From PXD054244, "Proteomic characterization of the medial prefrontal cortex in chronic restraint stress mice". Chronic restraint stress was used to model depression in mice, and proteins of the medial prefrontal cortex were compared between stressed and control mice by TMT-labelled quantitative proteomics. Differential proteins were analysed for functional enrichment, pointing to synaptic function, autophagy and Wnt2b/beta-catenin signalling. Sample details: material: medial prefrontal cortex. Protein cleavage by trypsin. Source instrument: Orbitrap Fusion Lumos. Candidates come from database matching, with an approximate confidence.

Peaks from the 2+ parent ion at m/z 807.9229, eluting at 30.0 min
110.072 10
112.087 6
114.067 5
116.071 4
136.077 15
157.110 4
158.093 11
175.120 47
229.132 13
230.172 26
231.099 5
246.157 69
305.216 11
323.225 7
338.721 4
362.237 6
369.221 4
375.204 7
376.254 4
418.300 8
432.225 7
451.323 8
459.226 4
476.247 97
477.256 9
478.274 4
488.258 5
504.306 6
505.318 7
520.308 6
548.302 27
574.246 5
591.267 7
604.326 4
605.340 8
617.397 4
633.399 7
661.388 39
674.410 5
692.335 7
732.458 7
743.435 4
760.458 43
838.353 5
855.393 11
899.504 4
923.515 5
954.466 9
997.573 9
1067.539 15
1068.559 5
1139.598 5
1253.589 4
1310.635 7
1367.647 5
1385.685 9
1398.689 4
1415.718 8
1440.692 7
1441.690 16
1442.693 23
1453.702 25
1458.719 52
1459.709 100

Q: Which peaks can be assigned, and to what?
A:
* 112.087 = imm. R-NH3
* 136.077 = imm. Y
* 157.110 = y1-H2O
* 158.093 = y1-NH3
* 175.120 = y1
* 229.132 = y2-NH3
* 231.099 = internal TE
* 246.157 = y2
* 305.216 = tag ion
* 362.237 = b1
* 375.204 = y3
* 459.226 = y4-NH3
* 476.247 = y4
* 520.308 = a3
* 548.302 = b3
* 574.246 = y5-NH3
* 591.267 = y5
* 661.388 = b4
* 732.458 = a5
* 760.458 = b5
* 838.353 = y7-NH3
* 855.393 = y7
* 923.515 = b6
* 954.466 = y8
* 1067.539 = y9
* 1139.598 = b8
* 1253.589 = y11

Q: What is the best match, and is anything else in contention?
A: [+304.2071]-GGELVYTDTEAR
Estimated confidence: near certain